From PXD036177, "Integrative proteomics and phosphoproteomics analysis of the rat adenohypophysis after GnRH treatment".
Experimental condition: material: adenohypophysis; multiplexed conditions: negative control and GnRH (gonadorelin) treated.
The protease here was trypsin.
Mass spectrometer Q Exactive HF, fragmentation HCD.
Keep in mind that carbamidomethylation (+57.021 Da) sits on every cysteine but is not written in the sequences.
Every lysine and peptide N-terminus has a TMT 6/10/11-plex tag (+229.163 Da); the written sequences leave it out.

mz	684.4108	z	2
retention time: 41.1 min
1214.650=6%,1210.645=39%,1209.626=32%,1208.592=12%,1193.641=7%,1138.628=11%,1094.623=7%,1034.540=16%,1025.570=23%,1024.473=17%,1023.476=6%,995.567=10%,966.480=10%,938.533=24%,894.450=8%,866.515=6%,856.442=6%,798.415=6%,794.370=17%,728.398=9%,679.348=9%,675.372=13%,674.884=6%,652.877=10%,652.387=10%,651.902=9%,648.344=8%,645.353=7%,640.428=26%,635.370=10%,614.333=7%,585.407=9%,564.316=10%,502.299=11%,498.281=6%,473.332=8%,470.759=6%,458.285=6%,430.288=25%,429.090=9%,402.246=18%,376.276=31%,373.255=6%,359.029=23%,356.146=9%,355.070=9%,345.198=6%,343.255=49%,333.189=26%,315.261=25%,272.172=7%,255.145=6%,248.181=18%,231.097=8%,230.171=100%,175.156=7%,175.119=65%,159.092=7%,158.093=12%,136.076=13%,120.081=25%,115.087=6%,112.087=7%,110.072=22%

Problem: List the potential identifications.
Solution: LSPIPEEVVR
Confidence: very high

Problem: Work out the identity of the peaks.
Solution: 112.087: immonium R-NH3, 158.093: y1-NH3, 175.119: y1, 230.171: whole tag, 315.261: a1, 343.255: b1, 356.146: int(PEE), 373.255: y3, 430.288: b2, 502.299: y4, 640.428: b4, 728.398: y6, 866.515: b6, 938.533: y8, 995.567: b7, 1025.570: y9, 1094.623: b8

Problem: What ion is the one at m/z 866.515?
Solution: It is b6 at m/z 866.515: the first 6 residues (LSPIPE), charge 1+.

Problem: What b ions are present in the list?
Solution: b1, b2, b4, b6, b7 and b8.